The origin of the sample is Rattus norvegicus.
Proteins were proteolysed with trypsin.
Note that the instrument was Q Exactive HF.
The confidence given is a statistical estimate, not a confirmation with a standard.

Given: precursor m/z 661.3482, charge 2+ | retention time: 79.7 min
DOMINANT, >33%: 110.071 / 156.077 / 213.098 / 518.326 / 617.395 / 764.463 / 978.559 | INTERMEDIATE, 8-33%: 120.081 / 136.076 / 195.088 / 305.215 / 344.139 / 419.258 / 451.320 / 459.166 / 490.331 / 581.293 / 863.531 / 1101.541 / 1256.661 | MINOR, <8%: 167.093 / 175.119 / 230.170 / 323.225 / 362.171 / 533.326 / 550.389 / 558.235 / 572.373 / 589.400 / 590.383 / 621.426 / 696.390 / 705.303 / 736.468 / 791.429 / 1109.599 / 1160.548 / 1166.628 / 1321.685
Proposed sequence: (+304.21)-NVVFVDMGH, probability 0.99
Modifications: a TMTpro tag on the N-terminus
Formula: C53[13C]7H93N13[15N]2O16S
Calculated monoisotopic mass: 1320.6821 Da
Backbone bonds with an ion: 8 of 8
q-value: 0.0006
Protein: Heat shock 70 kDa protein 4 (Hspa4, O88600)
Species: Rattus norvegicus
Termini: one end was not made by the enzyme
Residues whose order the peaks leave open: none
Fragment assignments: 156.077 y1; 213.098 y2; 344.139 y3; 459.166 y4; 558.235 y5; 705.303 y6; 419.258 b1; 518.326 b2; 617.395 b3; 764.463 b4; 863.531 b5; 978.559 b6; 1109.599 b7; 1166.628 b8; 195.088 y2-H2O; 490.331 a2; 589.400 a3; 736.468 a4; 1321.685 precursor; 362.171 int. FVD; 110.071 imm(H); 120.081 imm(F); 305.215 cleaved tag